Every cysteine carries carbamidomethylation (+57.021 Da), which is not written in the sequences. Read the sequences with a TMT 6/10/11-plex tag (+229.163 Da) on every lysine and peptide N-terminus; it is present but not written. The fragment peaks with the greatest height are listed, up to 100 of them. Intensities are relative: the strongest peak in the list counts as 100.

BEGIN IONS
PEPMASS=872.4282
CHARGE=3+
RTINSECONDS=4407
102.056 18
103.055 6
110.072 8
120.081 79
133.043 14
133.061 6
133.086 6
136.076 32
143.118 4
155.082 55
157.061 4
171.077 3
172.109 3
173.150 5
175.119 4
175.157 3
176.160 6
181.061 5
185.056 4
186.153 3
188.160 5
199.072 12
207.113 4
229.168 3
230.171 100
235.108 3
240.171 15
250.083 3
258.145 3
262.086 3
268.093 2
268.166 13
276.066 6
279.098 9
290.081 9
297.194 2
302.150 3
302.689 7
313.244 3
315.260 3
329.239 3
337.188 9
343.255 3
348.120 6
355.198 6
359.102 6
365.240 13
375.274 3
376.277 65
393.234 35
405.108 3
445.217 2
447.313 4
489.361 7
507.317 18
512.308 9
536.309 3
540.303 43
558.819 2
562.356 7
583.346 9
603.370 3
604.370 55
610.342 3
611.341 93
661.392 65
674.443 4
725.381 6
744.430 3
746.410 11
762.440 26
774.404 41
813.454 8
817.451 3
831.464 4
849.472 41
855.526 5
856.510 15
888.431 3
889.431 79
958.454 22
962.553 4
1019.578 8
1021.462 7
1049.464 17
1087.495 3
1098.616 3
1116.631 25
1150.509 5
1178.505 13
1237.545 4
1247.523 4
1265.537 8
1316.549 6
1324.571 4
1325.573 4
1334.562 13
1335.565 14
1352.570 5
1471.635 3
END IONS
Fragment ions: [(230.17, "whole tag"), (611.34, "b3"), (120.08, "F immonium"), (889.43, "b5"), (661.39, "y4"), (376.28, "y1"), (604.37, "y3"), (155.08, "internal PG"), (540.30, "b2"), (774.40, "b4"), (849.47, "y6"), (393.23, "b1"), (136.08, "Y immonium"), (762.44, "y5"), (1116.63, "y9"), (507.32, "y2"), (102.06, "E immonium"), (1049.46, "b6"), (1335.57, "b9-H2O isotope"), (133.04, "C(cam) immonium"), (1178.51, "b7"), (365.24, "a1"), (268.17, "internal PGI"), (1334.56, "b9-H2O"), (746.41, "a4"), (583.35, "a3"), (512.31, "a2"), (279.10, "internal YD"), (290.08, "internal CE"), (1019.58, "y8"), (1265.54, "b8"), (1021.46, "a6"), (302.69, "y3++"), (355.20, "internal PGIS"), (276.07, "internal DC"), (1150.51, "a7"), (1352.57, "b9"), (1325.57, "a9 isotope"), (1324.57, "a9"), (831.46, "y6-H2O"), (962.55, "y7"), (207.11, "internal AY-CO"), (1247.52, "b8-H2O"), (1237.55, "a8"), (302.15, "internal FPG"), (405.11, "internal DCE"), (744.43, "y5-H2O"), (262.09, "internal CE-CO"), (1098.62, "y9-H2O"), (258.15, "internal GIS"), (235.11, "internal AY"), (558.82, "y9++")]
Matches: {"YFAYDCESSFPGISTGPMK": "99%"}
PTMs: only the fixed ones
Monoisotopic mass: 2614.2489 Da
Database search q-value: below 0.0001
From protein: Laminin subunit beta-1 (Lamb1, P02469)
Protein positions: 165-183
Order not fixed by the main ion series: none

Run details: Sample origin: Mus musculus. Sample details: material: skeletal muscle. Proteins were proteolysed with trypsin. Instrument used: Q Exactive HF.